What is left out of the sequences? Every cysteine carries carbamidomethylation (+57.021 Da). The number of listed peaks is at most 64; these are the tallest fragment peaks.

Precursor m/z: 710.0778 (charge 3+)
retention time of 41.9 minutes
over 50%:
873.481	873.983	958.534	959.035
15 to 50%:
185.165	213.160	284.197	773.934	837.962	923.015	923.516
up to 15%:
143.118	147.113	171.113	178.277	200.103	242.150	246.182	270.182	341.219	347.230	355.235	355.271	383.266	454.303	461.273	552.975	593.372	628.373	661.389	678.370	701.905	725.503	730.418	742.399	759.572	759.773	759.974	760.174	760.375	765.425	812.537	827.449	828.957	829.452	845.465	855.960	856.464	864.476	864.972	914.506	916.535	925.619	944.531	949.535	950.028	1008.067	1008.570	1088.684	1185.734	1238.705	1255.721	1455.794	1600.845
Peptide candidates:
1) LVAVAQSGFPLRVESINTVK, almost certain, 99%
Modified residues: none | Formula: C96H162N26O28 | Theoretical neutral mass: 2127.2052 Da | Error: +3.0 ppm | Intensity explained: 77% | Order taken from the database: P10-E14, S15-I16
Peaks accounted for:
internal-VA-CO	143.118
y1	147.113
internal-VA	171.113
a2	185.165
internal-AQ	200.103
b2	213.160
internal-AVA	242.150
y2	246.182
internal-VAV	270.182
b3	284.197
internal-VAVA	341.219
y3	347.230
a4	355.271
b4	383.266
b5	454.303
y4	461.273
y11++	628.373
y6	661.389
y12++	701.905
y13++	730.418
y14-NH3++	765.425
y14++	773.934
y15-H2O++	828.957
y15-NH3++	829.452
y15++	837.962
b9-NH3	856.464
y16-H2O++	864.476
y16-NH3++	864.972
b9	873.481
y17-NH3++	914.506
y17++	923.015
y17++ isotope	923.516
y18-H2O++	949.535
y18-NH3++	950.028
y18++	958.534
y18++ isotope	959.035
y19++	1008.067
y19++ isotope	1008.570
y11-NH3	1238.705

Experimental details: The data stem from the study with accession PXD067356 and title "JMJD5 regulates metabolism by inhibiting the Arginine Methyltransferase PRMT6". Organisms in this study: Homo sapiens and Mus musculus. Sample conditions: genotype: JMJD5 wild type. The digest was prepared with trypsin. Peptides were fragmented with HCD and the spectra were recorded on Orbitrap Fusion Lumos.